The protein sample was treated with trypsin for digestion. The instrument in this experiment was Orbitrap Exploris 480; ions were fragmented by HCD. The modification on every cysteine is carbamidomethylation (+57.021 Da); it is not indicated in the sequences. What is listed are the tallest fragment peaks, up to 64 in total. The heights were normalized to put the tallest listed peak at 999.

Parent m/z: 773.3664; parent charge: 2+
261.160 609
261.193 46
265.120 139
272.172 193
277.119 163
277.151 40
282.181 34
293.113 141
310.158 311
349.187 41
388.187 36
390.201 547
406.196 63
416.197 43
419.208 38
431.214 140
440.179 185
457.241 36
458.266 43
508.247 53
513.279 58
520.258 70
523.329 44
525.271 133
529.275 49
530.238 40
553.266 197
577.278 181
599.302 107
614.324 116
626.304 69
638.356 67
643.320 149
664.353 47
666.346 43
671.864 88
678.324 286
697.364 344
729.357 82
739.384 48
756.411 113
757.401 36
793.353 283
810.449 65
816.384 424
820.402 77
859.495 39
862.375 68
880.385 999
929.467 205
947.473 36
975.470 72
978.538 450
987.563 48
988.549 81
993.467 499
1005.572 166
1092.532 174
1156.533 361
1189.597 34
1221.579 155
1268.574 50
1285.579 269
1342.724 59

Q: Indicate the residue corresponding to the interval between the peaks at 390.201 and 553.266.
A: The gap comes to 163.065. The residue that fits is tyrosine (Y), residue mass 163.063.

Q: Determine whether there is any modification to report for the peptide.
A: Yes. Modification entry: oxidation on M11.

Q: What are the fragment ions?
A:
- 261.16: b(2)
- 265.12: internal EY-CO
- 272.17: y(2)
- 277.12: internal FE
- 293.11: internal EY
- 388.19: internal EYL-H2O
- 390.20: b(3)
- 406.20: internal EYL
- 419.21: y(3)
- 513.28: y(5)-CH4SO
- 520.26: y(4)
- 525.27: a(4)
- 553.27: b(4)
- 577.28: y(5)
- 614.32: y(6)-CH4SO
- 638.36: a(5)
- 666.35: b(5)
- 678.32: y(6)
- 729.36: y(7)-CH4SO
- 793.35: y(7)
- 816.38: y(8)-CH4SO
- 862.38: y(8)-H2O
- 880.39: y(8)
- 929.47: y(9)-CH4SO
- 993.47: y(9)
- 1092.53: y(10)-CH4SO
- 1156.53: y(10)
- 1221.58: y(11)-CH4SO
- 1285.58: y(11)

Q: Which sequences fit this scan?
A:
1. LFEYLSDTGTM(ox)PR: 99%

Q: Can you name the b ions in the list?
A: b2, b3, b4 and b5.

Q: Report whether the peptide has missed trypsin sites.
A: Zero.